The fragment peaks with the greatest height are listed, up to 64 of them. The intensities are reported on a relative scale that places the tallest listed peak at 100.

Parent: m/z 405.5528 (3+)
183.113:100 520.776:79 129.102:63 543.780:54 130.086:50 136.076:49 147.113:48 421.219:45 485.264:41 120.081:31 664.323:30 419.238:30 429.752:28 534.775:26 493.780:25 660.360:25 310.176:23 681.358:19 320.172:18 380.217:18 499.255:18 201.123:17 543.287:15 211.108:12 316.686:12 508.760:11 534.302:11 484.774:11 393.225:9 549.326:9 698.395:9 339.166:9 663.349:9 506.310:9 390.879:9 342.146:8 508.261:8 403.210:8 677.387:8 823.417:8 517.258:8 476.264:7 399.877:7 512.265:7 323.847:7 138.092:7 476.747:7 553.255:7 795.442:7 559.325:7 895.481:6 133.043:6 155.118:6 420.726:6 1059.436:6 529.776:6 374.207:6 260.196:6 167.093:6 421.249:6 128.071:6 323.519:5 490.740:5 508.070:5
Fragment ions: imm(F) (120.081) | y1-18 (129.102) | y1-17 (130.086) | imm(C(cam)) (133.043) | imm(Y) (136.076) | y1 (147.113) | y2-17 (201.123) | b2 (320.172) | a3 (393.225) | prec-17^3+ (399.877) | b3-18 (403.210) | b6^2+ (419.238) | b3 (421.219) | b7-17^2+ (490.740) | b7^2+ (499.255) | a4 (506.310) | y4-17 (517.258) | y8-18^2+ (520.776) | y8^2+ (529.776) | b4 (534.302) | b8^2+ (534.775) | y5-17 (664.323) | y7 (895.481)
Match: RYTIFRC(+57.02)AK
Match probability: 99%
Also possible: none
Modifications: carbamidomethylation on C7 | Elemental formula: C54H87N17O13S | Precursor error: -2.0 ppm | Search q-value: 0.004 | Species: Trichoplusia ni

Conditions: Taxon: Trichoplusia ni. Recorded for this sample: strain: High Five cells; material: purified recombinant human UBR4/KCMF1/CALM1 complex with copurified insect proteins; extract: HisTrap affinity and size-exclusion purification. The digestion used trypsin. The fragmentation method was HCD, and the measurements were made on Orbitrap Exploris 480.